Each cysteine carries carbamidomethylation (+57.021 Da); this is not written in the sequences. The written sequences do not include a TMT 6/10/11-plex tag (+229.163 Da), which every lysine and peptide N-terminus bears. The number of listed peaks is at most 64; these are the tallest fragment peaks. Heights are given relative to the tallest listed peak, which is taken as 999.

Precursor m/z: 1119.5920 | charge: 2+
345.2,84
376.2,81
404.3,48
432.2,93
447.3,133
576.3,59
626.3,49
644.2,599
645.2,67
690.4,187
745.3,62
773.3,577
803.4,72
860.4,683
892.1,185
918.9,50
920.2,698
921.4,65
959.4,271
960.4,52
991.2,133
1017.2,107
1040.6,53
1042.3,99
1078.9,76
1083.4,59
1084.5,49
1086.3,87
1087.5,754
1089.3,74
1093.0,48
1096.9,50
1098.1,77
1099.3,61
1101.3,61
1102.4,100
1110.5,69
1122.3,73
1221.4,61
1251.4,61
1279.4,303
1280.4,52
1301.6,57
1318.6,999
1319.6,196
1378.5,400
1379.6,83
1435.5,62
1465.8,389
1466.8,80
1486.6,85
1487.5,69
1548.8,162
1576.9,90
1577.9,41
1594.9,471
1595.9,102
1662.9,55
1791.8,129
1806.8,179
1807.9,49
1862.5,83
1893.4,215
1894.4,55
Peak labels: 345.2 = b(1) | 376.2 = y(1) | 404.3 = a(2) | 432.2 = b(2) | 447.3 = y(2) | 576.3 = y(3) | 626.3 = b(4)-H2O | 644.2 = b(4) | 645.2 = b(4) 13C | 690.4 = y(4) | 745.3 = a(5) | 773.3 = b(5) | 803.4 = y(5) | 860.4 = y(6) | 920.2 = b(6) | 921.4 = b(6) 13C | 959.4 = y(7) | 960.4 = y(7) 13C | 1017.2 = b(7) | 1110.5 = precursor-H2O++ | 1221.4 = y(9) | 1279.4 = b(9) | 1280.4 = b(9) 13C | 1301.6 = y(10)-NH3 | 1318.6 = y(10) | 1319.6 = y(10) 13C | 1378.5 = b(10) | 1379.6 = b(10) 13C | 1435.5 = b(11) | 1465.8 = y(11) | 1466.8 = y(11) 13C | 1548.8 = b(12) | 1594.9 = y(12) | 1595.9 = y(12) 13C | 1662.9 = b(13) | 1791.8 = b(14) | 1806.8 = y(14) | 1807.9 = y(14) 13C
Best hit: DSPDEFPVYVGINEAK (99%)
Elemental formula: C96[13C]8H158N20[15N]2O32 | Theoretical neutral mass: 2237.1622 Da | Share of listed intensity explained: 74% | Cleavages seen: 13 of 15 | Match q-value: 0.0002 | Species: Homo sapiens | Measured neutral mass: 2237.169 Da

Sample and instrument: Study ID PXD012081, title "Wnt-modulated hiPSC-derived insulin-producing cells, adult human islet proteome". Derived from Homo sapiens. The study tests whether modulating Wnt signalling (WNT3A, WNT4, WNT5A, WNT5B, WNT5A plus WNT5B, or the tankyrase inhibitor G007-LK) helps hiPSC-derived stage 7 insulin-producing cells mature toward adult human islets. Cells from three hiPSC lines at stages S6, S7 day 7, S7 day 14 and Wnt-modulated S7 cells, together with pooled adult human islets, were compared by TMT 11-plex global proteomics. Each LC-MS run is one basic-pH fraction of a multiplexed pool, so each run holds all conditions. Experimental condition: run type: fraction series; material: hiPSC-derived pancreatic endocrine cells and adult pancreatic islets (mixed in TMT pool); extract: basic pH reversed-phase peptide fraction. Proteins were cut into peptides with trypsin. Precursors were fragmented using CID; instrument: Orbitrap Fusion. Fragments were measured at unit resolution, so match them within 0.5 m/z.